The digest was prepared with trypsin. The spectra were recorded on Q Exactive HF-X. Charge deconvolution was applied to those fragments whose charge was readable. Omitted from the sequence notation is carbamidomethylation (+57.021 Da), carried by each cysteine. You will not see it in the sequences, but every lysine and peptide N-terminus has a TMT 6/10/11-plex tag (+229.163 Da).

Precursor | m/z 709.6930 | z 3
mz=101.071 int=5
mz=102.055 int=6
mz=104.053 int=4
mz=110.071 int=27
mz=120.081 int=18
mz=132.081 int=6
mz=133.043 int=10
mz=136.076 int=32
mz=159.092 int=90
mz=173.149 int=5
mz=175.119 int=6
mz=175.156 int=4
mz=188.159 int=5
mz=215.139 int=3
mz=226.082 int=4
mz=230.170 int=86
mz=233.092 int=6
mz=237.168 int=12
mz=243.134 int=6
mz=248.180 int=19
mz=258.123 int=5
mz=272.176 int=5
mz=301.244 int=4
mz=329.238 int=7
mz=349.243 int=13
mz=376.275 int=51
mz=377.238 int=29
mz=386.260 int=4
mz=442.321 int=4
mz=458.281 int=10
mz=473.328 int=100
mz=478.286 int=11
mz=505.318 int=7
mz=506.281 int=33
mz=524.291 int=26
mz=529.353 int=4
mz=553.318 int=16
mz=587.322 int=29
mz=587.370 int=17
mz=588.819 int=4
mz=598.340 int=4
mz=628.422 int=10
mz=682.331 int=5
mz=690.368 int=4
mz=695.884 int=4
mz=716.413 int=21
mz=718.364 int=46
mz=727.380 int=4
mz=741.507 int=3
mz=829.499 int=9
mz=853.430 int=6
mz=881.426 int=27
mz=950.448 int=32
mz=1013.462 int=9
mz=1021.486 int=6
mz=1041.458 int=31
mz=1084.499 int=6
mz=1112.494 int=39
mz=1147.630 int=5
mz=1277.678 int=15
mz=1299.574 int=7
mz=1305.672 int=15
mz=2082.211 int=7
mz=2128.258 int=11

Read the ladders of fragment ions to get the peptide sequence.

With m/z 709.6930 and charge 3+, the precursor has a neutral mass of 2126.057 Da.

Start at 19.018 (water plus a proton) and follow the y series from the C-terminus:
y1 376.275: +357.257 = K(+229.16)
y2 473.328: +97.053 = P
y3 587.370: +114.042 = N
y4 716.413: +129.043 = E
y5 829.499: +113.086 = L/I
Delta (MH+ - last y): 1297.57 = a stretch of undetermined residues

b series from the N-terminal end, starting value H+ (1.007):
b1 329.238: +328.231 = V with the terminal +229.16
b2 458.281: +129.043 = E
b3 587.322: +129.041 = E
b4 718.364: +131.042 = M
b5 881.426: +163.062 = Y
b6 1041.458: +160.032 = C(+57.02)
b7 1112.494: +71.036 = A

Between the cleavages of b 1112.494 and y 829.499, by the precursor mass: 186.08 = W

The match is VEEMYCAWLENPK (calculated mass 2126.058 Da). The ladders do not distinguish L from I.

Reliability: 0.99
Identified fragments:
imm(E) 102.055
imm(M) 104.053
imm(C(cam)) 133.043
imm(Y) 136.076
imm(W) 159.092
int(LE-CO) 215.139
cleaved tag 230.170
y2++ 237.168
int(LE) 243.134
int(AW) 258.123
a1 301.244
b1 329.238
y1 376.275
b2 458.281
y2 473.328
b3 587.322
y3 587.370
a4 690.368
y4 716.413
b4 718.364
y5 829.499
a5 853.430
b5 881.426
a6 1013.462
b6 1041.458
a7 1084.499
b7 1112.494